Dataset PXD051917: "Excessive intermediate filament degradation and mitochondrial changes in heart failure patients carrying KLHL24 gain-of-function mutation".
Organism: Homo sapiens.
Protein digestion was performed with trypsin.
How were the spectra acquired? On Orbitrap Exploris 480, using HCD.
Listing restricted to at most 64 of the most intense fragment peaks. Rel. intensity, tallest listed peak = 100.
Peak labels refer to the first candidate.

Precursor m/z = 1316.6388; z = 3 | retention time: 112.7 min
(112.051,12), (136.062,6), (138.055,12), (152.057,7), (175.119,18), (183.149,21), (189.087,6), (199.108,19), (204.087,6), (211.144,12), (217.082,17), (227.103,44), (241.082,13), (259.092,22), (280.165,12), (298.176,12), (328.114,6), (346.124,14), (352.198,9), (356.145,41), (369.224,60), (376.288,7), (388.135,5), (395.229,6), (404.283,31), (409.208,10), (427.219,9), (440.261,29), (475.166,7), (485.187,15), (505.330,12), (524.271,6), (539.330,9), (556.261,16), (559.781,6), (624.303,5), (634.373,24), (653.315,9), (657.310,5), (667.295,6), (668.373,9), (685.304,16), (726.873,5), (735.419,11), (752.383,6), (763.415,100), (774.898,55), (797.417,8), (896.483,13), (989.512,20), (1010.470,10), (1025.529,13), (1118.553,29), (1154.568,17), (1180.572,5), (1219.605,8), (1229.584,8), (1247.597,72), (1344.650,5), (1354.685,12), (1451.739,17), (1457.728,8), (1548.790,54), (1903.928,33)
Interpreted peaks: y1 at 175.119, y3 at 369.224, y4 at 440.261, y5 at 539.330, y6 at 668.373, y7 at 797.417, y8 at 896.483, y9 at 1025.529, y10 at 1154.568, y12 at 1354.685, y13 at 1451.739, y14 at 1548.790, y14++ at 774.898, y17 at 1903.928, b1 at 404.283, b2 at 505.330, b3 at 634.373, b4 at 763.415, b6 at 989.512, b7 at 1118.553, b8 at 1247.597, b9 at 1344.650, b10 at 1457.728, y3-NH3 at 352.198, b8-H2O at 1229.584, a1 at 376.288, a4 at 735.419, a8 at 1219.605, int. PI-CO at 183.149, int. SE-CO at 189.087, int. EP-CO at 199.108, int. PI at 211.144, int. SE at 217.082, int. EP at 227.103, int. EE-H2O at 241.082, int. EE at 259.092, int. PIS-H2O at 280.165, int. PIS at 298.176, int. SEE-H2O at 328.114, int. SEE at 346.124, int. EEP at 356.145, int. EEE at 388.135, int. PPSI at 395.229, int. EPIS at 427.219, int. SEEE at 475.166, int. EEPE at 485.187, int. PPSIE at 524.271, int. PISEE at 556.261, int. PPSIEE at 653.315, int. PISEEE at 685.304
First choice: (tmtpro)-VTEEPEEEPISEEEIPEEPPSIEEVEEVAPPR
Assignment confidence: confident
Mods: a TMTpro tag on the N-terminus
Intensity explained: 91%
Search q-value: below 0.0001
Protein: Titin (TTN, Q8WZ42)
Residues: 11164-11195
Protein's organism: Homo sapiens
Order taken from the database: P5-E6, S11-I15, P16-E18, S21-I22